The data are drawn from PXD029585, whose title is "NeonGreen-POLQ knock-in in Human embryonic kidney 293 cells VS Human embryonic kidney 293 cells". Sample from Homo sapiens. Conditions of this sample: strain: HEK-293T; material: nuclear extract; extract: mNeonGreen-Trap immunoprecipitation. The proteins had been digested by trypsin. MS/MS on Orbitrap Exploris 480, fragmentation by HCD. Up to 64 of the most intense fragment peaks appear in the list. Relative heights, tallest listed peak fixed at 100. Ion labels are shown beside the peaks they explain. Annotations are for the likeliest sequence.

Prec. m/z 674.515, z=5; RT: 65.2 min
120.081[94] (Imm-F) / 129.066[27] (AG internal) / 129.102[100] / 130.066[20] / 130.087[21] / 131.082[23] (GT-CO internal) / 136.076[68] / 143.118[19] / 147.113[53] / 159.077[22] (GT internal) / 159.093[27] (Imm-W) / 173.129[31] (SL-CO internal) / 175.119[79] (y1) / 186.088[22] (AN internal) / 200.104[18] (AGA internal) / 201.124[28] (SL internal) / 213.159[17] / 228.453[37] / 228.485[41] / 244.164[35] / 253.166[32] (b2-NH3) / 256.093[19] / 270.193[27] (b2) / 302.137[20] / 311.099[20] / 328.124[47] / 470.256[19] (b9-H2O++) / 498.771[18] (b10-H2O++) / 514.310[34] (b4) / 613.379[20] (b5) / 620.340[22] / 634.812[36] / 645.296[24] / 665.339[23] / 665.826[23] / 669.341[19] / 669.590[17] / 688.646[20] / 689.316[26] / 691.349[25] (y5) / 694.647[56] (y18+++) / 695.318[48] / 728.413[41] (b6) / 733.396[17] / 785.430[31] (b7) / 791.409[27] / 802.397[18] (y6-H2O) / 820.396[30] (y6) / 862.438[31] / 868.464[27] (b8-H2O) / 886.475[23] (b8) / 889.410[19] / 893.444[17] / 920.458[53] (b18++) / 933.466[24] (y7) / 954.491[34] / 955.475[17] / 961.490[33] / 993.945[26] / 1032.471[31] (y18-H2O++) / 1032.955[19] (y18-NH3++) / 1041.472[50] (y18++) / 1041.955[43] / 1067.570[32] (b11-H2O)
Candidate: LRPFVDGTAGASDPPCVRGM[+15.9949]DSCSLEIANW[+31.9898]R (long shot, 35%)